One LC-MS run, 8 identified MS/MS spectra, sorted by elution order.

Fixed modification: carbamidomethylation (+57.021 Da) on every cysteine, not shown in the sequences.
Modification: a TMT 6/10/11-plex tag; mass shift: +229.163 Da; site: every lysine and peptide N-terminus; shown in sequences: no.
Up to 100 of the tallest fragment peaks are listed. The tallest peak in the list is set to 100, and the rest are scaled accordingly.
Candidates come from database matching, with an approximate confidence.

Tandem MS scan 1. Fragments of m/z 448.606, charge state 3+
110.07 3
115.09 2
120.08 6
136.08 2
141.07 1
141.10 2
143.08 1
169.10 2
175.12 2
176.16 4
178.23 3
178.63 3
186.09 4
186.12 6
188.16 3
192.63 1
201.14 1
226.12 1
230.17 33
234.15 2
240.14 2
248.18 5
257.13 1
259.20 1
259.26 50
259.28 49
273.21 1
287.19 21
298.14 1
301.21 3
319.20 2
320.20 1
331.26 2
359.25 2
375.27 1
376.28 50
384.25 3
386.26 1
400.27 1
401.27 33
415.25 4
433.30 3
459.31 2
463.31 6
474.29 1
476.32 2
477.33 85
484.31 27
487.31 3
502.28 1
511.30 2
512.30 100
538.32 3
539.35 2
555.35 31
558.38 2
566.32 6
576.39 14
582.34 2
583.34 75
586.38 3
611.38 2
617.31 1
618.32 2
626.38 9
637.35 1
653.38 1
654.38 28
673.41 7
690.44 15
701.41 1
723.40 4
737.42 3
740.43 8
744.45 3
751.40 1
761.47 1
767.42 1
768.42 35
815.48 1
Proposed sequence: GPQAANVTK
Match probability: 0.99
PTMs: only the fixed ones
Molecular formula: C53[13C]8H104N14[15N]2O17
Monoisotopic mass: 1342.7974 Da
Protein: Cold shock protein CspB (cspB, P32081)
Position in protein: 57-65
Protein's organism: Bacillus subtilis
Precursor neutral mass: 1342.796 Da
Peak assignments:
115.09 → internal-AA-CO
143.08 → internal-AA
186.09 → internal-AN
226.12 → internal-PQ
230.17 → whole tag
257.13 → internal-AAN
259.20 → a1+
287.19 → b1+
359.25 → y1-NH3+
376.28 → y1+
384.25 → b2+
459.31 → y2-H2O+
477.33 → y2+
484.31 → a3+
512.30 → b3+
555.35 → a4+
558.38 → y3-H2O+
566.32 → b4-NH3+
576.39 → y3+
583.34 → b4+
626.38 → a5+
637.35 → b5-NH3+
654.38 → b5+
673.41 → y4-NH3+
690.44 → y4+
740.43 → a6+
744.45 → y5-NH3+
751.40 → b6-NH3+
761.47 → y5+
768.42 → b6+
815.48 → y6-NH3+

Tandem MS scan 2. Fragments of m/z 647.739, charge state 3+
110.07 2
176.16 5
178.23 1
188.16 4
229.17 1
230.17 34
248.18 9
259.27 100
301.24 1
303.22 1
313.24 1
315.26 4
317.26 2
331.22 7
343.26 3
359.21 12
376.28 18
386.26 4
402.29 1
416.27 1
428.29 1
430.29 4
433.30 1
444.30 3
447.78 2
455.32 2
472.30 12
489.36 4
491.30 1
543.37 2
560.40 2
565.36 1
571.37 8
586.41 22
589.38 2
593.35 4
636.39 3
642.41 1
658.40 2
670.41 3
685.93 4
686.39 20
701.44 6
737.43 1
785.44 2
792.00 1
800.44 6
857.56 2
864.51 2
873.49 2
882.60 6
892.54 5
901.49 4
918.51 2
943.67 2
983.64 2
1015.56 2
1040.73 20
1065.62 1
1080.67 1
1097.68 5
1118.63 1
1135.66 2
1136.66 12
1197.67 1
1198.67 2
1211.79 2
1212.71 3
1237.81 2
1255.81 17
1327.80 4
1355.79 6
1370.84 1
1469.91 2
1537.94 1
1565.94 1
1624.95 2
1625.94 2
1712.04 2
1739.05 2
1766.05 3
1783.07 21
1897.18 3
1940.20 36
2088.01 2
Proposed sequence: ELVDNTPKPLK
Match probability: 0.99
PTMs: only the fixed ones
Molecular formula: C80[13C]12H156N17[15N]3O24
Monoisotopic mass: 1940.1915 Da
Protein: Large ribosomal subunit protein bL12 (rplL, P02394)
Position in protein: 88-98
Protein's organism: Bacillus subtilis
Precursor neutral mass: 1940.195 Da
Peak assignments:
230.17 → whole tag
331.22 → a1+
359.21 → b1+
376.28 → y1+
444.30 → a2+
472.30 → b2+
489.36 → y2+
543.37 → a3+
571.37 → b3+
586.41 → y3+
658.40 → a4+
670.41 → internal-NTPK
685.93 → y8++
686.39 → b4+
792.00 → y10++
800.44 → b5+
873.49 → a6+
901.49 → b6+
943.67 → y4+
1040.73 → y5+
1237.81 → y7-H2O+
1255.81 → y7+
1327.80 → a8+
1355.79 → b8+
1370.84 → y8+
1469.91 → y9+
1537.94 → a10+
1565.94 → b10+
Probably mixed in: TVYPLDK [z=2] - b2+ 430.29, y2+ 491.30, b3+ 593.35, y4+ 701.44, y5+ 864.51, b6+ 918.51

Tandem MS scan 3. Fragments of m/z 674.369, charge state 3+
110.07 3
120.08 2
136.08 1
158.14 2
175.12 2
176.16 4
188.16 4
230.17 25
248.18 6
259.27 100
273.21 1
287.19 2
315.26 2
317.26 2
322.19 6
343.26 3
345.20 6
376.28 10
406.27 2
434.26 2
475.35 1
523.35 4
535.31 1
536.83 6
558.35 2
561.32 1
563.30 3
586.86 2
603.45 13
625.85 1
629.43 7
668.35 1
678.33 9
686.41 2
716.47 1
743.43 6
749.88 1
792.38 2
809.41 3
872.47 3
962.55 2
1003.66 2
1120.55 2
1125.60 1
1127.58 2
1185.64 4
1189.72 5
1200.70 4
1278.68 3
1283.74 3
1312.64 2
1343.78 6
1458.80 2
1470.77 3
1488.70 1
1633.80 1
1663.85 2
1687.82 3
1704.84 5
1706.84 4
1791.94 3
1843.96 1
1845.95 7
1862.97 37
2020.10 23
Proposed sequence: GFEDNKEGYFK
Match probability: 0.99
PTMs: only the fixed ones
Molecular formula: C85[13C]12H144N17[15N]3O26
Monoisotopic mass: 2020.0874 Da
Protein: Oligopeptide-binding protein OppA (oppA, P24141)
Position in protein: 352-362
Protein's organism: Bacillus subtilis
Precursor neutral mass: 2020.085 Da
Peak assignments:
120.08 → imm. F
136.08 → imm. Y
230.17 → whole tag
287.19 → b1+
376.28 → y1+
406.27 → a2+
434.26 → b2+
523.35 → y2+
535.31 → a3+
563.30 → b3+
668.35 → b8++
678.33 → b4+
686.41 → y3+
743.43 → y4+
749.88 → b9++
792.38 → b5+
872.47 → y5+
1278.68 → b7+
1343.78 → y7+
1458.80 → y8+

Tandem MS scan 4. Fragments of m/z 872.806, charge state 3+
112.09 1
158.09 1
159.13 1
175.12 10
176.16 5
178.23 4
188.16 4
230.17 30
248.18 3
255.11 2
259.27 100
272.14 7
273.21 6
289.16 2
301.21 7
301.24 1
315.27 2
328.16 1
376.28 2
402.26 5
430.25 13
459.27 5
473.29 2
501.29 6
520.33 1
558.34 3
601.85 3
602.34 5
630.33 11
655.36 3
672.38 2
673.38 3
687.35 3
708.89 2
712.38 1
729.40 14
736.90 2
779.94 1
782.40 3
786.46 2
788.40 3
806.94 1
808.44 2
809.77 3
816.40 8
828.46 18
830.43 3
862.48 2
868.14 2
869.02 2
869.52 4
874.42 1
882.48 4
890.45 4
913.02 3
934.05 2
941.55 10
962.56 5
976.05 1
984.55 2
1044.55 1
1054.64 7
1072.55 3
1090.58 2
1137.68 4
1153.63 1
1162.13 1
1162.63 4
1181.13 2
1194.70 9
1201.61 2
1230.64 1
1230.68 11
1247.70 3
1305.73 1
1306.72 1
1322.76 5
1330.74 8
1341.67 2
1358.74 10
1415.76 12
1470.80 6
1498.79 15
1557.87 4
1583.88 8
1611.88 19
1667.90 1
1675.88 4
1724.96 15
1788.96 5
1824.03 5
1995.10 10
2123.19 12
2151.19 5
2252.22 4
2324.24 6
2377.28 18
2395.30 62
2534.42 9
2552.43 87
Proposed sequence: AEAEGEGKQGM[Oxidation]LLVGNVGINR
Match probability: 0.90
PTMs: oxidation on M11
Molecular formula: C105[13C]8H192N30[15N]2O36S
Monoisotopic mass: 2615.4107 Da
Protein: Cell wall hydrolase CwlJ (cwlJ, P42249)
Position in protein: 20-40
Protein's organism: Bacillus subtilis
Precursor neutral mass: 2615.396 Da
Peak assignments:
112.09 → imm. R-NH3
158.09 → y1-NH3+
175.12 → y1+
230.17 → whole tag
272.14 → y2-NH3+
273.21 → a1+
289.16 → y2+
301.21 → b1+
328.16 → internal-GNVG
402.26 → a2+
430.25 → b2+
459.27 → y4+
473.29 → a3+
501.29 → b3+
558.34 → y5+
602.34 → a4+
630.33 → b4+
655.36 → y6-NH3+
672.38 → y6+
687.35 → b5+
712.38 → y7-NH3+
729.40 → y7+
788.40 → a6+
816.40 → b6+
828.46 → y8+
941.55 → y9+
1054.64 → y10+
1137.68 → y11-CH4SO+
1194.70 → y12-CH4SO+
1230.68 → b8+
1322.76 → y13-CH4SO+
1330.74 → a9+
1358.74 → b9+
1415.76 → b10+
1498.79 → b11-CH4SO+
1611.88 → b12-CH4SO+
1675.88 → b12+
1724.96 → b13-CH4SO+
1788.96 → b13+
1824.03 → b14-CH4SO+
1995.10 → b16-CH4SO+
2123.19 → y19-CH4SO+
2151.19 → b18-CH4SO+
2252.22 → y20-CH4SO+

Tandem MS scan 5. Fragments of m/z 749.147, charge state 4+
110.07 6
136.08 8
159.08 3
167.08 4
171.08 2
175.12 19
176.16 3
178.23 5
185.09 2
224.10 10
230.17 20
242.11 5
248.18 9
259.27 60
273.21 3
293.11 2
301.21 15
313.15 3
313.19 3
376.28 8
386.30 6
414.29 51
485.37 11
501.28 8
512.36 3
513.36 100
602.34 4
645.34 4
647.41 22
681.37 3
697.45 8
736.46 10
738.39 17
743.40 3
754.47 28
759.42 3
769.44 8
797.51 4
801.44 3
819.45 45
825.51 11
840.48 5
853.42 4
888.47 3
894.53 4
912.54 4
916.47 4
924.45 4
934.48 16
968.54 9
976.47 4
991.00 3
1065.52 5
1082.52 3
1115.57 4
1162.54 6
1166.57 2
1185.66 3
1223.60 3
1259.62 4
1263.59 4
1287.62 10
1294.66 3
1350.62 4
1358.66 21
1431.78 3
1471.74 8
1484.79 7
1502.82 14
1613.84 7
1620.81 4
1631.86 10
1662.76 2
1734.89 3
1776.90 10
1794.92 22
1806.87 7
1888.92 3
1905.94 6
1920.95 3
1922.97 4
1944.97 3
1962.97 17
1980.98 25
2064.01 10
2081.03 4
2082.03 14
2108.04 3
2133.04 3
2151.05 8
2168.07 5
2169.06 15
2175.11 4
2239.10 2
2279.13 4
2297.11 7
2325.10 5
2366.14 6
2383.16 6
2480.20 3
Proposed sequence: ALVPSGASTGEYEAVELRDGDKDR
Match probability: 0.99
PTMs: only the fixed ones
Molecular formula: C122[13C]8H211N33[15N]2O45
Monoisotopic mass: 2992.5507 Da
Protein: Enolase (eno, P37869)
Position in protein: 35-58
Protein's organism: Bacillus subtilis
Precursor neutral mass: 2992.559 Da
Peak assignments:
136.08 → imm. Y
159.08 → internal-AS
167.08 → internal-PS-H2O
175.12 → y1+
185.09 → internal-PS
224.10 → internal-PSG-H2O
230.17 → whole tag
242.11 → internal-PSG
273.21 → a1+
293.11 → internal-EY
301.21 → b1+
313.15 → internal-PSGA
386.30 → a2+
414.29 → b2+
485.37 → a3+
513.36 → b3+
602.34 → y8++
645.34 → internal-DGDK
647.41 → y3+
697.45 → b5+
736.46 → b6-H2O+
743.40 → y11-NH3++
754.47 → b6+
797.51 → a7+
801.44 → y5-H2O+
819.45 → y5+
825.51 → b7+
894.53 → b8-H2O+
912.54 → b8+
916.47 → y6-H2O+
934.48 → y6+
991.00 → y15++
1185.66 → y8-H2O+
1431.78 → y10+
1502.82 → y11+
1613.84 → y12-H2O+
1631.86 → y12+
1776.90 → y13-H2O+
1794.92 → y13+
1905.94 → y14-H2O+
1962.97 → y15-H2O+
1980.98 → y15+
2064.01 → y16-H2O+
2082.03 → y16+
2151.05 → y17-H2O+
2169.06 → y17+
2175.11 → b19+
2279.13 → y19-H2O+
2297.11 → y19+
2366.14 → y20-H2O+

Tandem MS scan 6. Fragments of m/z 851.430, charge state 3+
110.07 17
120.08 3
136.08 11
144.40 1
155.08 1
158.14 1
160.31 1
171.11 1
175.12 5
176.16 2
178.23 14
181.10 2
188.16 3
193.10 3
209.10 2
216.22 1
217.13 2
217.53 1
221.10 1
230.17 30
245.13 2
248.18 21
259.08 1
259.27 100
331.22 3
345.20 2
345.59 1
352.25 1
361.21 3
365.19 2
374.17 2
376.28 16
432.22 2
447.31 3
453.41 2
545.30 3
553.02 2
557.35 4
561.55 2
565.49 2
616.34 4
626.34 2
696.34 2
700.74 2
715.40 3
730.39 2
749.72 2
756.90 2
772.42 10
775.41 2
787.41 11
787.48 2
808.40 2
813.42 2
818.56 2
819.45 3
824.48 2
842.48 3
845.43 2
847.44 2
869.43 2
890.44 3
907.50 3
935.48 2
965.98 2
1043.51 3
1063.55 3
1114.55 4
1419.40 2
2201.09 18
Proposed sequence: MPSAVGYQPTLATEM[Oxidation]GQLQER
Match probability: 0.90
PTMs: oxidation on M15
Molecular formula: C106[13C]4H179N28[15N]O36S2
Monoisotopic mass: 2551.2613 Da
Protein: ATP synthase subunit beta (atpD, P37809)
Position in protein: 271-291
Protein's organism: Bacillus subtilis
Precursor neutral mass: 2551.268 Da
Peak assignments:
136.08 → imm. Y
175.12 → y1+
230.17 → whole tag
361.21 → b1+
432.22 → y3+
545.30 → b3+
616.34 → b4+
715.40 → b5+
730.39 → y6+
772.42 → b6+
813.42 → y7-CH4SO+
845.43 → prec-H2O+++
907.50 → a7+
935.48 → b7+
1043.51 → y9-CH4SO+
1063.55 → b8+
1114.55 → y10-CH4SO+

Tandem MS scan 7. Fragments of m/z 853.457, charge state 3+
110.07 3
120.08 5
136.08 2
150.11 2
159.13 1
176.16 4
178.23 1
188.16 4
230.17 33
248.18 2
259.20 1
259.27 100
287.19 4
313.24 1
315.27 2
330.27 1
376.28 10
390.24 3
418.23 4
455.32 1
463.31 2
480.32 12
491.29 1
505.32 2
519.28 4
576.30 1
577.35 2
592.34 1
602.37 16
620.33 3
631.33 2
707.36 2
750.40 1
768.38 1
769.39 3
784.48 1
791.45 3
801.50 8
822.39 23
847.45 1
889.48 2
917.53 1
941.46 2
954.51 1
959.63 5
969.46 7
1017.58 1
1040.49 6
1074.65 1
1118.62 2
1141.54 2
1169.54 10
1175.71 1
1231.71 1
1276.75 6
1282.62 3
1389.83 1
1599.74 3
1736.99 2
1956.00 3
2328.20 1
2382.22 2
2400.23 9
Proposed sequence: GMTTSDFAEITTDKPEK
Match probability: 0.99
PTMs: only the fixed ones
Molecular formula: C103[13C]12H187N22[15N]3O37S
Monoisotopic mass: 2557.3554 Da
Protein: Large ribosomal subunit protein uL2 (rplB, P42919)
Position in protein: 15-31
Protein's organism: Bacillus subtilis
Precursor neutral mass: 2557.349 Da
Peak assignments:
120.08 → imm. F
230.17 → whole tag
259.20 → a1+
287.19 → b1+
376.28 → y1+
390.24 → a2+
418.23 → b2+
480.32 → y4++
491.29 → a3+
505.32 → y2+
519.28 → b3+
592.34 → a4+
602.37 → y3+
620.33 → b4+
707.36 → b5+
822.39 → b6+
847.45 → prec-H2O+++
941.46 → a7+
959.63 → y4+
969.46 → b7+
1040.49 → b8+
1074.65 → y5+
1141.54 → a9+
1169.54 → b9+
1175.71 → y6+
1276.75 → y7+
1282.62 → b10+
1389.83 → y8+
1599.74 → b13+
1736.99 → y11+

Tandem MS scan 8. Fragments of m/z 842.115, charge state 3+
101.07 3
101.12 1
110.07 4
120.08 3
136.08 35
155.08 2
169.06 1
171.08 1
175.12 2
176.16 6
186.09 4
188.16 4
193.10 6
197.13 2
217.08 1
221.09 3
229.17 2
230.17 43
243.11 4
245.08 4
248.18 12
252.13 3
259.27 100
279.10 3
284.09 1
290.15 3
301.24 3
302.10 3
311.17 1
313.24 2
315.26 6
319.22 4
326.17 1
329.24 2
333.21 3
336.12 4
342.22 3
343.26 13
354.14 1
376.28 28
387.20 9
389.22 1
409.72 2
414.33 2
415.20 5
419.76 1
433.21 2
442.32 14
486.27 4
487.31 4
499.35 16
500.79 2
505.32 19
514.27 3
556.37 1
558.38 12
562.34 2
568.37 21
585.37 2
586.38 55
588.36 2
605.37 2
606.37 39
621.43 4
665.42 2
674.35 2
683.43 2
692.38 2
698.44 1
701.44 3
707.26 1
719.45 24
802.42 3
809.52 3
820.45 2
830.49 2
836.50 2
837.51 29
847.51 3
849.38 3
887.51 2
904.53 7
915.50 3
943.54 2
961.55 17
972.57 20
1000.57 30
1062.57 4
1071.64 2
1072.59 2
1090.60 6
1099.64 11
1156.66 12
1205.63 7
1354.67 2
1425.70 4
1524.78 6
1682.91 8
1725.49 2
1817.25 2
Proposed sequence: LVGSPPGYVGYDEGGQLTEK
Match probability: 0.99
PTMs: only the fixed ones
Molecular formula: C108[13C]8H180N24[15N]2O36
Monoisotopic mass: 2523.3263 Da
Protein: Negative regulator of genetic competence ClpC/MecB (clpC, P37571)
Position in protein: 586-605
Protein's organism: Bacillus subtilis
Precursor neutral mass: 2523.323 Da
Peak assignments:
101.07 → imm. Q
136.08 → imm. Y
155.08 → internal-PG
186.09 → internal-GQ
193.10 → internal-GY-CO
217.08 → internal-DE-CO
221.09 → internal-GY
230.17 → whole tag
243.11 → internal-GGQ
245.08 → internal-DE
252.13 → internal-PPG
279.10 → internal-YD
284.09 → internal-DEG-H2O
302.10 → internal-DEG
315.26 → a1+
336.12 → internal-GYD
343.26 → b1+
376.28 → y1+
414.33 → a2+
415.20 → internal-PPGY
442.32 → b2+
487.31 → y2-H2O+
499.35 → b3+
505.32 → y2+
514.27 → internal-PPGYV
558.38 → a4+
568.37 → b4-H2O+
586.38 → b4+
588.36 → y3-H2O+
606.37 → y3+
665.42 → b5-H2O+
683.43 → b5+
701.44 → y4-H2O+
719.45 → y4+
809.52 → a7+
830.49 → y5-NH3+
837.51 → b7+
847.51 → y5+
887.51 → y6-NH3+
904.53 → y6+
943.54 → y7-H2O+
961.55 → y7+
972.57 → a8+
1000.57 → b8+
1071.64 → a9+
1072.59 → y8-H2O+
1090.60 → y8+
1099.64 → b9+
1156.66 → b10+
1205.63 → y9+
1425.70 → y11+
1524.78 → y12+

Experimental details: The analysed material came from Bacillus subtilis PY79. Experimental condition: strain: PY79; material: mature spores; extract: high pH reversed-phase peptide fraction; fraction: 4. Digestion was done with trypsin. The instrument was Orbitrap Fusion.